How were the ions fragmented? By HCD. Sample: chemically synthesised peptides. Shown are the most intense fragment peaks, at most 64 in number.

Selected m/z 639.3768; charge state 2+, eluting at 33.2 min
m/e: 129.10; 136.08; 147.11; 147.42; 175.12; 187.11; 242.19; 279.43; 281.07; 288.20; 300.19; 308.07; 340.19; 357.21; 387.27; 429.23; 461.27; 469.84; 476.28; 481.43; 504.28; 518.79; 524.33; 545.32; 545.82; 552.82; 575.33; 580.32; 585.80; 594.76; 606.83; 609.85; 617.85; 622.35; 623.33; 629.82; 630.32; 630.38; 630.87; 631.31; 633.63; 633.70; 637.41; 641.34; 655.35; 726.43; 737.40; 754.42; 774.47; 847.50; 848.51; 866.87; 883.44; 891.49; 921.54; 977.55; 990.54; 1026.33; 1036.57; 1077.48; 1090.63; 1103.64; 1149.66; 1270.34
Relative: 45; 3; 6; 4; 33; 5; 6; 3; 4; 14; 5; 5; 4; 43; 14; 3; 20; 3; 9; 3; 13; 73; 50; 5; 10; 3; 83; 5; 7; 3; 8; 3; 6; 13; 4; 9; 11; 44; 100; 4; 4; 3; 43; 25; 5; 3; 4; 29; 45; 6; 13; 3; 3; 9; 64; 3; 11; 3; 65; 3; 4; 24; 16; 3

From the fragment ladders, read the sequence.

Precursor (2+) at m/z 639.3768: neutral mass 1276.739 Da.

The y series is read from the C-terminus and starts from water plus a proton (19.018):
y1 175.12: +156.10 = R
y2 288.20: +113.08 = L/I
y3 387.27: +99.07 = V
y4 524.33: +137.06 = H
y5 637.41: +113.08 = L/I
y6 774.47: +137.06 = H
y7 921.54: +147.07 = F
y8 1036.57: +115.03 = D
y9 1149.66: +113.09 = L/I
Delta (MH+ - last y): 128.09 = K

b ions, from the N-terminus, starting at a proton (1.007):
b2 242.19: +241.18 = a gap that fits K + L/I (order open)
b3 357.21: +115.02 = D
b4 504.28: +147.07 = F
b5 641.34: +137.06 = H
b6 754.42: +113.08 = L/I
b7 891.49: +137.07 = H
b9 1103.64: +212.15 = a gap that fits L/I + V (order open)
Last b ion to MH+ minus water: 156.10 = R

Record: peptide KIDFHLHVLR, matched; mass 1276.740 Da, calculated. The ladders do not distinguish L from I.

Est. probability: 0.99
Fragment assignments: 175.12 [y(1)]; 242.19 [b(2)]; 288.20 [y(2)]; 340.19 [b(3)-NH3]; 357.21 [b(3)]; 387.27 [y(3)]; 461.27 [y(7)++]; 476.28 [a(4)]; 504.28 [b(4)]; 518.79 [y(8)++]; 524.33 [y(4)]; 575.33 [y(9)++]; 623.33 [b(5)-H2O]; 630.38 [precursor-H2O++]; 630.87 [precursor-NH3++]; 637.41 [y(5)]; 641.34 [b(5)]; 726.43 [a(6)]; 737.40 [b(6)-NH3]; 754.42 [b(6)]; 774.47 [y(6)]; 891.49 [b(7)]; 921.54 [y(7)]; 1036.57 [y(8)]; 1103.64 [b(9)]; 1149.66 [y(9)]